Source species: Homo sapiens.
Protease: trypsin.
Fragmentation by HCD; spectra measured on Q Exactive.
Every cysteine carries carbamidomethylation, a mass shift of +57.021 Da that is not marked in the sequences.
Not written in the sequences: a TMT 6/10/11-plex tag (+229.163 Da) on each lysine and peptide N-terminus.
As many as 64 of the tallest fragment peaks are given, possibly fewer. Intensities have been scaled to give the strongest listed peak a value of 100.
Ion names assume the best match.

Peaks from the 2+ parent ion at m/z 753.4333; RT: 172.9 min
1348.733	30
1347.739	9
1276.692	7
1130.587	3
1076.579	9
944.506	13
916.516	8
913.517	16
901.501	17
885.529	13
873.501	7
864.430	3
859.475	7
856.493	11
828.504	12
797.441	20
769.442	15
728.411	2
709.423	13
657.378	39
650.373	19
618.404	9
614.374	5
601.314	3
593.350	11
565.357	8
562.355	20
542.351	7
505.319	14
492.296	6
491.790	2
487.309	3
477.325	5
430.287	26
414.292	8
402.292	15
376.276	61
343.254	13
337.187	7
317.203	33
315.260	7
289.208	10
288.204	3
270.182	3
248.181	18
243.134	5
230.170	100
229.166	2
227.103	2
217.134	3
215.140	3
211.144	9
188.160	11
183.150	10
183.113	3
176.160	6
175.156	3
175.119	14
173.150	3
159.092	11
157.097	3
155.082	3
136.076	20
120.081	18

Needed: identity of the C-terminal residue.
Lysine (K)

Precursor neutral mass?
1504.852 Da = 2 × (m/z − 1.00728).

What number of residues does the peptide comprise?
8 residues.

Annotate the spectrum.
120.081 is imm(F) | 136.076 is imm(Y) | 159.092 is imm(W) | 230.170 is whole tag | 289.208 is a1 | 317.203 is b1 | 376.276 is y1 | 402.292 is a2 | 430.287 is b2 | 562.355 is y2 | 565.357 is a3 | 593.350 is b3 | 650.373 is b4 | 709.423 is y3 | 769.442 is a5 | 797.441 is b5 | 856.493 is y4 | 913.517 is y5 | 916.516 is a6 | 944.506 is b6 | 1076.579 is y6 | 1130.587 is b7

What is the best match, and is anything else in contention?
{"SLYGFFWK": "almost certain"}

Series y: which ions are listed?
y1, y2, y3, y4, y5 and y6.